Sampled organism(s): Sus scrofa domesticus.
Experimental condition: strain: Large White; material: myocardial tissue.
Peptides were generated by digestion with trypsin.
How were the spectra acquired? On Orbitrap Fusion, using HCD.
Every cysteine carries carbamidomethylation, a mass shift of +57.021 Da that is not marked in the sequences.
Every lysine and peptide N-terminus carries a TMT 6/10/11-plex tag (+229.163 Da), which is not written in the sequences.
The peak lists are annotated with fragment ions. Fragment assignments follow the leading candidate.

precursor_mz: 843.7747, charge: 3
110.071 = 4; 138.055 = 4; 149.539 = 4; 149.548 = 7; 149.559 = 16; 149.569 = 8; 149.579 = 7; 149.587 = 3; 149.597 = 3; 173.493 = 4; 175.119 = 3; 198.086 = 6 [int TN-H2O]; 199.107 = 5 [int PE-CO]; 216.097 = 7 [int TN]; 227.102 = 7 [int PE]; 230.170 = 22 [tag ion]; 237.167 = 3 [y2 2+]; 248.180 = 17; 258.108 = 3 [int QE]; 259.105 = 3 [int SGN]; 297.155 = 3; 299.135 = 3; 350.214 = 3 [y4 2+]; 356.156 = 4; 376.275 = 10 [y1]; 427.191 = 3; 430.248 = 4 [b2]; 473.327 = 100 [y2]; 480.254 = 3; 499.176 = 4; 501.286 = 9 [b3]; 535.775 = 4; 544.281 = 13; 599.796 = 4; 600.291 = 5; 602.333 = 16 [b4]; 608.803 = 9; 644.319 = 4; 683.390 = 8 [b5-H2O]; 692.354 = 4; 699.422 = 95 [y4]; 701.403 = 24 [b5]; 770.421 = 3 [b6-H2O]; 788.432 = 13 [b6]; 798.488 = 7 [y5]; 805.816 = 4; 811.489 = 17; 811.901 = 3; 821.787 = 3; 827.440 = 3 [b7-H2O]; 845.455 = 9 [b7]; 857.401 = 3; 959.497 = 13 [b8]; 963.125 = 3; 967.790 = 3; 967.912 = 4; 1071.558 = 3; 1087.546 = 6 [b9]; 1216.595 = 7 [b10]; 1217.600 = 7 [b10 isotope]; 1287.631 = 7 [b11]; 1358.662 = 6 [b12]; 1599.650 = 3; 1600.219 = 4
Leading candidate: AEATVSGNQEAAGTNTVPEPK
Certainty: near certain, 99%
Could also be: none close
Theoretical neutral mass: 2528.3124 Da
Precursor error: -4.0 ppm
Matched intensity: 68%
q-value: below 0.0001
Precursor neutral mass: 2528.302 Da
Order not fixed by the main ion series: A1-E2, G13-T16, P18-E19